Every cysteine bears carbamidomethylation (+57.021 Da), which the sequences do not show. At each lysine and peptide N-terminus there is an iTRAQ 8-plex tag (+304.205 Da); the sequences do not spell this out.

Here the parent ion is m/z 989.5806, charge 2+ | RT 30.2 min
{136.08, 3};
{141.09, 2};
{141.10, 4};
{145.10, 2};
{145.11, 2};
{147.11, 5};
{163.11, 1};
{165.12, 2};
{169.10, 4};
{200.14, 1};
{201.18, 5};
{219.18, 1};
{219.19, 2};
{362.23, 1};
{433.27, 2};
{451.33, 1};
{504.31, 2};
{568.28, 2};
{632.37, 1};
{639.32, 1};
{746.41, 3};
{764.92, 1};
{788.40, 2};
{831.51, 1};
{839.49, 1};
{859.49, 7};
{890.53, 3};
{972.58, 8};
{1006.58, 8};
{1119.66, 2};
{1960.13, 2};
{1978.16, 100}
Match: GAAQNIIPASTGAAK
Match probability: 99%
Alternatives: none
Chemical formula: C72[13C]14H148N24[15N]2O26
Theoretical neutral mass: 1977.1468 Da
Mass error: -0.1 ppm
Bond coverage: 7 of 14
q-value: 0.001
Neutral mass: 1977.147 Da
Assigned peaks:
b1+ 362.23
b2+ 433.27
b3+ 504.31
b4+ 632.37
b5+ 746.41
b6+ 859.49
b7+ 972.58
y8+ 1006.58
y9+ 1119.66
precursor+ 1978.16

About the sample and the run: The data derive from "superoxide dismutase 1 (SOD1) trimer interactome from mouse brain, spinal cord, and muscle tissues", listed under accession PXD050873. The sample comes from Mus musculus. Sample conditions: genotype: wild type; material: skeletal muscle; extract: bead-bound proteins from SOD1 pull-down. The protease used was trypsin. Instrument | 5800 TOF/TOF.